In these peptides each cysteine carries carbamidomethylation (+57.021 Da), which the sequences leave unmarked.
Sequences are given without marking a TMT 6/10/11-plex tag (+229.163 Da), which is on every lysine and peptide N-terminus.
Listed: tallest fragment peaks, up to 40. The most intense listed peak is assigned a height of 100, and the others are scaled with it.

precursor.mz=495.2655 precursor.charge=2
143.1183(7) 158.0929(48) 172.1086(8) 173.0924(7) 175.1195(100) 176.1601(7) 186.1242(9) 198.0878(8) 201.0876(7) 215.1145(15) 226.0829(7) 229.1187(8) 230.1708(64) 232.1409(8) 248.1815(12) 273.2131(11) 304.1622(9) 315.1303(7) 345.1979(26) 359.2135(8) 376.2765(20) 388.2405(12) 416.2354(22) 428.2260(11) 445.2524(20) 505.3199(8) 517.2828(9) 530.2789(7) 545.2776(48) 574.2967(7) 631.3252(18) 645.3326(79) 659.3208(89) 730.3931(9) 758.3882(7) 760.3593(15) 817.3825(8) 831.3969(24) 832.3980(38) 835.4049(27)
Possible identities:
#1 DAENVGR 99%
Molecular formula: C37[13C]4H69N12[15N]O15; Mass error: +2.4 ppm; Explained intensity: 72%; Bond coverage: 6 of 6; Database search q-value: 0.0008; Taxon: Mus musculus; Measured neutral mass: 988.516 Da; Order taken from the database: none
Assigned peaks:
158.0929  y1-NH3
173.0924  internal AE-CO
175.1195  y1
201.0876  internal AE
215.1145  y2-NH3
230.1708  tag ion
232.1409  y2
315.1303  internal AEN
345.1979  b1
388.2405  a2
416.2354  b2
428.2260  y4-NH3
445.2524  y4
517.2828  a3
545.2776  b3
574.2967  y5
631.3252  a4
645.3326  y6
659.3208  b4
730.3931  a5
758.3882  b5

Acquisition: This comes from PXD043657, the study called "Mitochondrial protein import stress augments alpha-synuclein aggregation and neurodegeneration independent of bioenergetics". Sample species: Mus musculus. The proteins underwent trypsin digestion. Measurements were performed with Orbitrap Fusion Lumos as the instrument.